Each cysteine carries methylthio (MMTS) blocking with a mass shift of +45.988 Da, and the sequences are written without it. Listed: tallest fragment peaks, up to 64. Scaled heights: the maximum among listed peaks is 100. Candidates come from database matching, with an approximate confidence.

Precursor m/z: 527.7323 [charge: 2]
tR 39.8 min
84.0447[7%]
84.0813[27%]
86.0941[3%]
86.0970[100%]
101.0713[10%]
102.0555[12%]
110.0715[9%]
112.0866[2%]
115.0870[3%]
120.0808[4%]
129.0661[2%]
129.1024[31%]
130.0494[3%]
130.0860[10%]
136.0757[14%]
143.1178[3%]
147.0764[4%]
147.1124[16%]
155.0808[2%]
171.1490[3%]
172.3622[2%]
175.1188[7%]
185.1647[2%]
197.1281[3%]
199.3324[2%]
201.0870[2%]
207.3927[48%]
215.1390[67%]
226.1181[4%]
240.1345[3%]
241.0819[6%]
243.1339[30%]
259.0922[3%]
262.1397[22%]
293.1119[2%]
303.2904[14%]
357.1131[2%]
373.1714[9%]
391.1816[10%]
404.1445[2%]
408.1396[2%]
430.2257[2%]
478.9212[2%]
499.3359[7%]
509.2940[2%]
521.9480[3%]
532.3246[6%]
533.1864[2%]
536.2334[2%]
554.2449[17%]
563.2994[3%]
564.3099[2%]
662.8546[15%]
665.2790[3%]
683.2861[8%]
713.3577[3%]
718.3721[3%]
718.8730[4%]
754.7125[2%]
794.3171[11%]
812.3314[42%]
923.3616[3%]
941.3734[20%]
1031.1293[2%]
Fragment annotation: 84.0447 -> imm E-H2O, 84.0813 -> imm K-NH3, 86.0970 -> imm L/I, 102.0555 -> imm E, 129.1024 -> y1-H2O, 130.0860 -> y1-NH3, 136.0757 -> imm Y, 147.1124 -> y1, 215.1390 -> a2, 241.0819 -> EE-H2O internal, 243.1339 -> b2, 259.0922 -> EE internal, 262.1397 -> y2, 293.1119 -> EY internal, 373.1714 -> y3-H2O, 391.1816 -> y3, 408.1396 -> YED internal, 536.2334 -> y4-H2O, 554.2449 -> y4, 665.2790 -> y5-H2O, 683.2861 -> y5, 794.3171 -> y6-H2O, 812.3314 -> y6, 923.3616 -> y7-H2O, 941.3734 -> y7
Likeliest peptide: LEEEYEDK (99%)
PTMs: none
Formula: C45H67N9O20
Error: -0.2 ppm
Share of listed intensity explained: 71%
Protein: Unconventional myosin-XVIIIa (Myo18a, Q9JMH9)
Taxon: Mus musculus
Measured neutral mass: 1053.450 Da
Specificity: one end was not made by the enzyme
Order not shown by the fragments: none

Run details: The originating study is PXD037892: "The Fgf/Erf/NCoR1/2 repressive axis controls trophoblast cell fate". Sample organism: Mus musculus. Anti-FLAG M2 co-immunoprecipitation from nuclear extracts of Tbl1x-3xFlag trophoblast stem cells; on-bead trypsin/LysC digestion; nano RSLC coupled to Orbitrap Fusion Lumos or Q Exactive HF. The sample: strain: TSGFP trophoblast stem cell line; material: trophoblast stem cells; genotype: Tbl1x-3xFlag overexpression; treatment: PD0325901; dose: 3 µM; extract: anti-FLAG co-immunoprecipitation of nuclear extract, on-bead digest; method: Q Exactive HF. Proteolysis: trypsin. Note that fragmentation was by HCD.